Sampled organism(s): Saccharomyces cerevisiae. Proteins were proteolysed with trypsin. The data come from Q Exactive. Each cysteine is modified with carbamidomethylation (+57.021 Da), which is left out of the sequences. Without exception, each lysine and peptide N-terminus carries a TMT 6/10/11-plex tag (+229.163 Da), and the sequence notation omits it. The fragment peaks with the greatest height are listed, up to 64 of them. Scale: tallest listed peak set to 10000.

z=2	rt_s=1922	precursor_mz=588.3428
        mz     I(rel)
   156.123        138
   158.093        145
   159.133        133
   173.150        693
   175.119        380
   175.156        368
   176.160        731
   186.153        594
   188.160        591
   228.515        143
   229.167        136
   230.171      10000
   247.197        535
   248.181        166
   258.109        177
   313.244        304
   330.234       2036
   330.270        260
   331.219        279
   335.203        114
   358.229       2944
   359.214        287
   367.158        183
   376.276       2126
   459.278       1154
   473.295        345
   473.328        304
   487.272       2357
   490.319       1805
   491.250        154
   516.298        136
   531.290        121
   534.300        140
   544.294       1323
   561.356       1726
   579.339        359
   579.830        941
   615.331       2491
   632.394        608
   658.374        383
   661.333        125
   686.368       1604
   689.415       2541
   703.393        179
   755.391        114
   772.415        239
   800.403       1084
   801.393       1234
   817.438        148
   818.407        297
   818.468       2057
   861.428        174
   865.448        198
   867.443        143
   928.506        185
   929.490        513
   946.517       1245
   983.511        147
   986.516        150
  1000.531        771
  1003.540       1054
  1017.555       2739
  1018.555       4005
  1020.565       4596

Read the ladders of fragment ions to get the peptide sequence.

Precursor: m/z 588.3428; charge: 2+; neutral mass: 1174.671 Da.

y series, reading in from the C-terminus, initial value water plus a proton (19.018):
y1 376.276: +357.258 = K(+229.16)
y2 490.319: +114.043 = N
y3 561.356: +71.037 = A
y4 632.394: +71.038 = A
y5 689.415: +57.021 = G
Last y -> MH+ (whole peptide): 486.26 = possibly A + W, or C(+57.02) + P, or E + Q, after taking off the terminal +229.16 (order not shown)

Start at 1.007 (a proton) and follow the b series from the N-terminus:
b1 358.229: +357.222 = Q with the terminal +229.16
b2 487.272: +129.043 = E
b3 544.294: +57.022 = G
b4 615.331: +71.037 = A
b5 686.368: +71.037 = A
The whole peptide (MH+ - H2O) lies 471.30 above the last b ion, matching possibly K(+229.16) + N (order not shown)

The match is QEGAANK (calculated mass 1174.671 Da).

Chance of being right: 0.99
Fragment assignments: tag ion at 230.17; b1 at 358.23; y5 at 689.42; b4 at 615.33; b2 at 487.27; y1 at 376.28; a1 at 330.23; y2 at 490.32; y3 at 561.36; b5 at 686.37; b3 at 544.29; a2 at 459.28; prec-NH3²⁺ at 579.83; y4 at 632.39; a5 at 658.37; prec-H2O²⁺ at 579.34; y2-NH3 at 473.30; int. EGA at 258.11; a3 at 516.30